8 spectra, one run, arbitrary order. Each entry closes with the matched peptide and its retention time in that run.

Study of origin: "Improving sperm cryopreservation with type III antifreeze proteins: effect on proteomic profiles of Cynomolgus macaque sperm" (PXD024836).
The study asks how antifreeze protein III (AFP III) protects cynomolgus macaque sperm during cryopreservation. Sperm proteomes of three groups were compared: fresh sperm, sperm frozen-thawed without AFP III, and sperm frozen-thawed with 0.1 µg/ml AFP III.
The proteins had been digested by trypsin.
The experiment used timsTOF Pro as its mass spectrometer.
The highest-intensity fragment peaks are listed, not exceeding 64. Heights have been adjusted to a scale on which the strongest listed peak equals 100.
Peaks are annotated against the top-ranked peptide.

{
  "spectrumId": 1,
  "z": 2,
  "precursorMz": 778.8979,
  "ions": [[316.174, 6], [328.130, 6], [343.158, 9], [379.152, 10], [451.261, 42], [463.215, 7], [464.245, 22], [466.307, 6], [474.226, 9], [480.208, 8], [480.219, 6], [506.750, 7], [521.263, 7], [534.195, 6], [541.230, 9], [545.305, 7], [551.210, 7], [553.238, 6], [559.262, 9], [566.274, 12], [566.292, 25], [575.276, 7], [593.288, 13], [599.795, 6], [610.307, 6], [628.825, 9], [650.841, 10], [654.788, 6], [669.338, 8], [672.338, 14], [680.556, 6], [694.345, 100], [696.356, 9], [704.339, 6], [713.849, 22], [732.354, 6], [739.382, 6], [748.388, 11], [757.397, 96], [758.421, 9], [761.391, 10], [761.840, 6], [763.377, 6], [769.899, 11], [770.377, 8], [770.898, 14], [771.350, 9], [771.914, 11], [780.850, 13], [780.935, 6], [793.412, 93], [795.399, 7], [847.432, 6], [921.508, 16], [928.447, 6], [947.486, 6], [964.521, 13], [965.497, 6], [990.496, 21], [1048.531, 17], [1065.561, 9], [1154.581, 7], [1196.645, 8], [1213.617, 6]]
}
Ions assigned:
  451.261 y3
  566.292 y4
  694.345 y5
  793.412 y6
  964.521 y7
  1065.561 y8
  593.288 b6
  947.486 y7-17
  1048.531 y8-17
  713.849 y12-17^2
  474.226 b5-18
  575.276 b6-18
  769.899 parent-18^2
  770.377 parent-17^2
  343.158 int(VQD)
Proposed peptide: LGSSFTK(+43.01)VQDYLR
Chance of being right: 90%
Other possibilities: none
tR = 49.9 min

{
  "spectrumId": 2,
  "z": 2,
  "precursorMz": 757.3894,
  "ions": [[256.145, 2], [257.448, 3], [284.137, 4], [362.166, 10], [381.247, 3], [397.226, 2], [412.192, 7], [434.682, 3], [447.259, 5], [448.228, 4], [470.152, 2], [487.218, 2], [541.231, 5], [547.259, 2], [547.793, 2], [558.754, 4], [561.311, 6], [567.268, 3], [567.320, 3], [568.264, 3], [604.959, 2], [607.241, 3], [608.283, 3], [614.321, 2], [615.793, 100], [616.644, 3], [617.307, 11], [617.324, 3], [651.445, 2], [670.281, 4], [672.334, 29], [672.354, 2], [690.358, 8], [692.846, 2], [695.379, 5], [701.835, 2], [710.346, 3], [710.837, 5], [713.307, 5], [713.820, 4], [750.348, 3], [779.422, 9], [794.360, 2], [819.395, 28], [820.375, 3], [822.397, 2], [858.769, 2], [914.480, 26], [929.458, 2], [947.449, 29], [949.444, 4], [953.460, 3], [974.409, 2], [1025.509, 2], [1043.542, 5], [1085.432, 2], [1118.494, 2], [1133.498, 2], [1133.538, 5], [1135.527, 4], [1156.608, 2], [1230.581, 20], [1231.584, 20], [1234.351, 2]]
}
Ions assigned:
  448.228 y3
  561.311 y4
  690.358 y5
  819.395 y6
  947.449 y7
  1133.538 y8
  567.268 y8^2
  1230.581 y9
  615.793 y9^2
  672.334 y10^2
  381.247 b4
  567.320 b5
  695.379 b6
  953.460 b8
  558.754 y8-17^2
  284.137 int(PW)
  412.192 int(PWQ)
  541.231 int(PWQE)
  1231.584 y9 13C
Proposed peptide: VALPWQEELC(+57.02)LR
Chance of being right: 99%
Other possibilities: none
tR = 61.6 min

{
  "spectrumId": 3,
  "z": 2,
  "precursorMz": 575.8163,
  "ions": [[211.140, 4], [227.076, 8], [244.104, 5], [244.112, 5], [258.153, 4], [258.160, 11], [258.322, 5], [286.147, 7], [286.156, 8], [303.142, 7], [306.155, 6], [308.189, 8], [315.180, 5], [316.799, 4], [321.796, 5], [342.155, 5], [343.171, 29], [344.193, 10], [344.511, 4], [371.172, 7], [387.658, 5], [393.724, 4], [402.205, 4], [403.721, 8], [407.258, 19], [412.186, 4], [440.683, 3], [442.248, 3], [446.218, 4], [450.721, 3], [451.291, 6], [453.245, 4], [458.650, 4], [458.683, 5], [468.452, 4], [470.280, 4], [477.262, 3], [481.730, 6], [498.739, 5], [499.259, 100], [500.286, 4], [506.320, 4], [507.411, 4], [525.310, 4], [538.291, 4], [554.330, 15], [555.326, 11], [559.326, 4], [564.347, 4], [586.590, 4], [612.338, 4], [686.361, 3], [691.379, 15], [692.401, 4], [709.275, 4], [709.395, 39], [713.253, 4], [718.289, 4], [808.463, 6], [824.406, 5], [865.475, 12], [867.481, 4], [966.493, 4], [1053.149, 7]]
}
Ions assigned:
  303.142 y2
  402.205 y3
  499.259 y4
  612.338 y5
  709.395 y6
  808.463 y7
  865.475 y8
  286.156 b2
  343.171 b3
  442.248 b4
  258.160 a2
  315.180 a3
  344.193 int(PVF)
  407.258 int(VPIP)
  554.330 int(PIPVF)
Proposed peptide: VWGVPIPVFH
Chance of being right: 99%
Other possibilities: none
tR = 70.9 min

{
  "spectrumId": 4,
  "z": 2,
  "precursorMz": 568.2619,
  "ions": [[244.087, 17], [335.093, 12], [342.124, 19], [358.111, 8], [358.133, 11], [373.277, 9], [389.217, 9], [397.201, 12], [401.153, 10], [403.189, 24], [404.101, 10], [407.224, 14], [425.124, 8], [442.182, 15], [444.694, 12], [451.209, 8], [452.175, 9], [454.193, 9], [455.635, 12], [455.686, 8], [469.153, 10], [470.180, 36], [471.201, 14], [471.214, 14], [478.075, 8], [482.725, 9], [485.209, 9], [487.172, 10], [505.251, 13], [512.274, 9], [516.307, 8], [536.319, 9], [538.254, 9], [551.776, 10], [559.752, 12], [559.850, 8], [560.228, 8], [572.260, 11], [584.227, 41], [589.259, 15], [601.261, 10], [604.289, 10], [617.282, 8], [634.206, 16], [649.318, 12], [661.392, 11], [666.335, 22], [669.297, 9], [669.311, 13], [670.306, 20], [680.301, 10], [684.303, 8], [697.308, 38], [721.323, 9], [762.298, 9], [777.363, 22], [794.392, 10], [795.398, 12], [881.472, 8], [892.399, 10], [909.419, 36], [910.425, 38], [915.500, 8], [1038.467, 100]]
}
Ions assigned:
  666.335 y5
  794.392 y6
  909.419 y7
  1038.467 y8
  342.124 b3
  470.180 b4
  584.227 b5
  697.308 b6
  649.318 y5-17
  777.363 y6-17
  892.399 y7-17
  452.175 b4-18
  669.311 a6
  559.752 parent-17^2
  358.133 int(DQN)
  471.214 int(DQNL)
  487.172 int(EDQN)
  910.425 y7 13C
Proposed peptide: PEDQNLYEK
Chance of being right: 99%
Other possibilities: none
tR = 42.4 min

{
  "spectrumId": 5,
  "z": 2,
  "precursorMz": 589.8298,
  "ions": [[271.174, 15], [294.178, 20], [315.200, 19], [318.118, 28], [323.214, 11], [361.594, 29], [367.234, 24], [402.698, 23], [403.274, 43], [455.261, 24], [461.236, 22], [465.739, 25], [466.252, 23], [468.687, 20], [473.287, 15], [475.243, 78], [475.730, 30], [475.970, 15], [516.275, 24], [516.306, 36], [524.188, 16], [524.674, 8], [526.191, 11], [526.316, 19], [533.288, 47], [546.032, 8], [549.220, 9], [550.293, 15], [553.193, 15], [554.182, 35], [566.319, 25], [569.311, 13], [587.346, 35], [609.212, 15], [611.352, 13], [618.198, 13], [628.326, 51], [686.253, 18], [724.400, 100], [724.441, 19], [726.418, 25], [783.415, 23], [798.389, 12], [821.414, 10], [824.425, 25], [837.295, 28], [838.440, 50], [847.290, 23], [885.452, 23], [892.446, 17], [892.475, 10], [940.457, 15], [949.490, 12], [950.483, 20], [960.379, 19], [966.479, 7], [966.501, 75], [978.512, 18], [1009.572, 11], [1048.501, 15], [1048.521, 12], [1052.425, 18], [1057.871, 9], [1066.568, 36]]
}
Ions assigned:
  516.306 y4
  587.346 y5
  294.178 y5^2
  724.400 y6
  838.440 y7
  966.501 y8
  533.288 y9^2
  455.261 b4
  271.174 y2-17
  821.414 y7-17
  949.490 y8-17
  475.243 y8-17^2
  323.214 b3-18
Proposed peptide: LVQNHADLLR
Chance of being right: 99%
Other possibilities: none
tR = 26.7 min

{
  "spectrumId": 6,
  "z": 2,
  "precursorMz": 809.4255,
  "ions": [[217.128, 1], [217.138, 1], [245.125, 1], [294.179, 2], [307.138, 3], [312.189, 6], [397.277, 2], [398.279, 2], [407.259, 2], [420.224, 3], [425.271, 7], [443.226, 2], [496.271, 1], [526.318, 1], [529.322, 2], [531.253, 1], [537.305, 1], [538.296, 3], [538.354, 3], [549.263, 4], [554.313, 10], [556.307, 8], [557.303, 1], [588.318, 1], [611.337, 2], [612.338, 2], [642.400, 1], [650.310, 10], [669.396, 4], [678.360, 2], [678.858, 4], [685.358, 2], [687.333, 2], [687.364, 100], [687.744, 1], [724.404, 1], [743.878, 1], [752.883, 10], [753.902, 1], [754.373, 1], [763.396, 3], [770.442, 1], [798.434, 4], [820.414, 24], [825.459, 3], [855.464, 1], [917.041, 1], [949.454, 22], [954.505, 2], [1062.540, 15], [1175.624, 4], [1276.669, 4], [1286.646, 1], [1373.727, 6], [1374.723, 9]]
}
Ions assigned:
  307.138 y2
  420.224 y3
  549.263 y4
  650.310 y5
  763.396 y6
  820.414 y7
  949.454 y8
  1062.540 y9
  1175.624 y10
  588.318 y10^2
  1276.669 y11
  1373.727 y12
  687.364 y12^2
  752.883 y13^2
  245.125 b2
  443.226 b4
  556.307 b5
  669.396 b6
  798.434 b7
  855.464 b8
  531.253 y4-18
  678.360 y12-18^2
  678.858 y12-17^2
  743.878 y13-18^2
  538.296 b5-18
  217.138 a2
  770.442 a7
  294.179 int(PTL-18)
  312.189 int(PTL)
  425.271 int(PTLL)
  554.313 int(PTLLE)
  611.337 int(PTLLEG)
  1374.723 y12 13C
Proposed peptide: IMPTLLEGLTELC(+57.02)K
Chance of being right: 99%
Other possibilities: none
tR = 75.3 min

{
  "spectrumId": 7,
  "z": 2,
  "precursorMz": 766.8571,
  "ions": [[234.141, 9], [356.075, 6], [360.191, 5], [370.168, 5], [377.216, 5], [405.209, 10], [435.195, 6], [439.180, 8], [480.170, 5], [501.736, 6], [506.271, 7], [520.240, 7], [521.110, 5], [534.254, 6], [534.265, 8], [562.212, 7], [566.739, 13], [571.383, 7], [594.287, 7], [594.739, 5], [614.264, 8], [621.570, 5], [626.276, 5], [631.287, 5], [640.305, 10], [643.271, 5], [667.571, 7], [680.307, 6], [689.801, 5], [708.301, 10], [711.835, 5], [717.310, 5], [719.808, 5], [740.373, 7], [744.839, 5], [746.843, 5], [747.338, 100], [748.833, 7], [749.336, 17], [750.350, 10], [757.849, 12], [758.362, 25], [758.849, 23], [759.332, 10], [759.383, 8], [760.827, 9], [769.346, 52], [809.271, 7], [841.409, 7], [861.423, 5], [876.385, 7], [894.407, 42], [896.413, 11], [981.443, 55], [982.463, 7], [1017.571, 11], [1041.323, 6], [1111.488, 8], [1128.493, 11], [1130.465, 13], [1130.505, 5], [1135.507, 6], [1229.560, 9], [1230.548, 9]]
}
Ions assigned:
  234.141 y2
  747.338 y6
  894.407 y7
  981.443 y8
  1128.493 y9
  1229.560 y10
  717.310 y12^2
  405.209 b4
  876.385 y7-18
  1111.488 y9-17
  680.307 y11-17^2
  534.265 b5-18
  377.216 a4
  757.849 parent-18^2
  758.362 parent-17^2
Proposed peptide: VGFTFSFPC(+57.02)QQSK
Chance of being right: 99%
Other possibilities: none
tR = 51.3 min

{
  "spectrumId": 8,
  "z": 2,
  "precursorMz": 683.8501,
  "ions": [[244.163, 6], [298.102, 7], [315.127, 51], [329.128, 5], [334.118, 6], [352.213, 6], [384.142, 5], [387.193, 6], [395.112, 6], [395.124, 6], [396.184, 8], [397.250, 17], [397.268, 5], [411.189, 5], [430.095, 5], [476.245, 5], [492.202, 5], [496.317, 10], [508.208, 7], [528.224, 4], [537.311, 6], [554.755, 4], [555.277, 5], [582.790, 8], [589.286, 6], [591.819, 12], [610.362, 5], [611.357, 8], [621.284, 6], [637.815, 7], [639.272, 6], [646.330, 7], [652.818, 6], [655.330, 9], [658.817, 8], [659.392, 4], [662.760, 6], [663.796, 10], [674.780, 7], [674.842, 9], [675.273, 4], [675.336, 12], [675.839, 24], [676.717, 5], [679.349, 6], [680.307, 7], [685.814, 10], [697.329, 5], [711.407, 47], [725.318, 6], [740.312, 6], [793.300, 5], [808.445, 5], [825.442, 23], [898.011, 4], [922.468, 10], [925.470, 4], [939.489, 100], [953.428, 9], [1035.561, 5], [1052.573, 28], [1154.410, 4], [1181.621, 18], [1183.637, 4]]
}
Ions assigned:
  397.250 y3
  496.317 y4
  610.362 y5
  711.407 y6
  825.442 y7
  939.489 y8
  1052.573 y9
  1181.621 y10
  655.330 y11^2
  315.127 b3
  922.468 y8-17
  1035.561 y9-17
  582.790 y10-17^2
  646.330 y11-18^2
  298.102 b3-17
  411.189 b4-17
  639.272 b6-17
  740.312 b7-17
  953.428 b9-17
  674.842 parent-18^2
  675.336 parent-17^2
Proposed peptide: GQELNNTNVHLK
Chance of being right: 99%
Other possibilities: none
tR = 33.3 min